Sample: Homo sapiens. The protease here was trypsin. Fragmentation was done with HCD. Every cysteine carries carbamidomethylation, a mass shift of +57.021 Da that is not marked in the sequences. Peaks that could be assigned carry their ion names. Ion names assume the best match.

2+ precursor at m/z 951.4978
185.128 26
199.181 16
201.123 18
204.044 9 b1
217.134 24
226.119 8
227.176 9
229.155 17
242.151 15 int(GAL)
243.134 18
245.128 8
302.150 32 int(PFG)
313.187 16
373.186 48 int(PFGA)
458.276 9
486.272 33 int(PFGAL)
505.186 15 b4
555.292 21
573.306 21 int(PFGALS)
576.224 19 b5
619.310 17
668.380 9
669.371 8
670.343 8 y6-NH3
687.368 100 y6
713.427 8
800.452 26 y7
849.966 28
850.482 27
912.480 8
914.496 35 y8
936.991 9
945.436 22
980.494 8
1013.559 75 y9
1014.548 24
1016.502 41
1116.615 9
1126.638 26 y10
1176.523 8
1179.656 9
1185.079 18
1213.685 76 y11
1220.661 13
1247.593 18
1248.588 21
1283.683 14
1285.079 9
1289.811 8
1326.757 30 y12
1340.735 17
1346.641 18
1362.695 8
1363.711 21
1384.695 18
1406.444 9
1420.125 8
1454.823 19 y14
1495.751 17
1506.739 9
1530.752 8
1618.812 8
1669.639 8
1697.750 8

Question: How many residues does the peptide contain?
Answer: Length: 17 residues.

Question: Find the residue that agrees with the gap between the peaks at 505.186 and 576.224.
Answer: Peak-to-peak difference 71.038; matches alanine (A), residue mass 71.037.

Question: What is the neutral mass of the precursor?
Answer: Neutral mass: 1900.981 Da; formula: (m/z − 1.00728) × 2.

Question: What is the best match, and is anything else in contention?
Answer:
1) (+43.01)-CPFGALSIVNLPSNLEK, probability 99%

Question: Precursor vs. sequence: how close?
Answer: Computed m/z 951.4931, giving +4.9 ppm error.